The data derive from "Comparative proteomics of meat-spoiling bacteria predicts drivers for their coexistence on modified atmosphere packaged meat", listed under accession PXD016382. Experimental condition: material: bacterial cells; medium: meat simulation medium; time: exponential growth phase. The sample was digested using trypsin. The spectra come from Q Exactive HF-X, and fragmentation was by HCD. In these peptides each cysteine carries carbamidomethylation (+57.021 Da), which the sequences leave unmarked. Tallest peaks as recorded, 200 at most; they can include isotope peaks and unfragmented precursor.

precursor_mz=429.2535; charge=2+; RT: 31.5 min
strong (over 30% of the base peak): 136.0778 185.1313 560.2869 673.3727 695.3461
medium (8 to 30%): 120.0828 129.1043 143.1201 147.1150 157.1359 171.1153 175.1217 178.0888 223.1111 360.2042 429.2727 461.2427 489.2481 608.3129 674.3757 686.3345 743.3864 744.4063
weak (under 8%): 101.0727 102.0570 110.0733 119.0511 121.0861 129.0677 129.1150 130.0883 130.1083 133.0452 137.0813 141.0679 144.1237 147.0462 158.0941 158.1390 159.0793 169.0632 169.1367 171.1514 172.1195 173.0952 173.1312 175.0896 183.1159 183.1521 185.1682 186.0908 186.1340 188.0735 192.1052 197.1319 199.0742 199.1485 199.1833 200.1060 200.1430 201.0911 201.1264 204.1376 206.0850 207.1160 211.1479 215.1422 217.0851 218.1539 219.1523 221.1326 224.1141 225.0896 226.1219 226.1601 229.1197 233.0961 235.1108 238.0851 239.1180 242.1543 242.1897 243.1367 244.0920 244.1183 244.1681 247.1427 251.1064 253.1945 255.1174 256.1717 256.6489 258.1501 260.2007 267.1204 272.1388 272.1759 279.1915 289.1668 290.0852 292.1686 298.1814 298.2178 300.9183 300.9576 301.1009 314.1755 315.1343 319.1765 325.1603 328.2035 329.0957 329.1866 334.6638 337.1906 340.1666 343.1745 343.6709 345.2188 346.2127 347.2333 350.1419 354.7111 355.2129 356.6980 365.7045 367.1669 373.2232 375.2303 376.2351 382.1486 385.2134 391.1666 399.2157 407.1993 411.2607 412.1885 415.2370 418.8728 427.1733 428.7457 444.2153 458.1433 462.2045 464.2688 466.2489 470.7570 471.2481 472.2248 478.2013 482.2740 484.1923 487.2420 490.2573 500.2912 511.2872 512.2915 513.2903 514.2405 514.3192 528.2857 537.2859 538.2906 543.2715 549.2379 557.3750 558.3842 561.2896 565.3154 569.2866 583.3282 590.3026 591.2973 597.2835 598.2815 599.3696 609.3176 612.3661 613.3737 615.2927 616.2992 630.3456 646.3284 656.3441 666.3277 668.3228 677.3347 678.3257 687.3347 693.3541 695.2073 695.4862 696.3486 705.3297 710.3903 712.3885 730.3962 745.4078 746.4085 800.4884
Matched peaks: {"175.1217": "y1", "289.1668": "y2", "360.2042": "y3", "489.2481": "y4", "560.2869": "y5", "673.3727": "y6", "337.1906": "y6++", "744.4063": "y7", "185.1313": "b2", "298.2178": "b3", "158.0941": "y1-NH3", "272.1388": "y2-NH3", "343.1745": "y3-NH3", "472.2248": "y4-NH3", "656.3441": "y6-NH3", "157.1359": "a2", "256.1717": "int ALA", "314.1755": "int LAE", "315.1343": "int EAN", "385.2134": "int ALAE", "102.0570": "imm(E)", "129.1150": "imm(R)", "158.1390": "a2 isotope", "186.1340": "b2 isotope", "561.2896": "y5 isotope", "674.3757": "y6 isotope", "745.4078": "y7 isotope", "746.4085": "y7 2nd isotope"}
ID: IALAEANR (99%)
Modifications: none
Error: +18.4 ppm
Cleavages seen: 7 of 7
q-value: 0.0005
Protein: Bifunctional protein GlmU (glmU, A0AAW8R9D3)
Residues: 231-238
Protein's organism: Carnobacterium divergens
Observed mass: 856.492 Da
Residues whose order the peaks leave open: none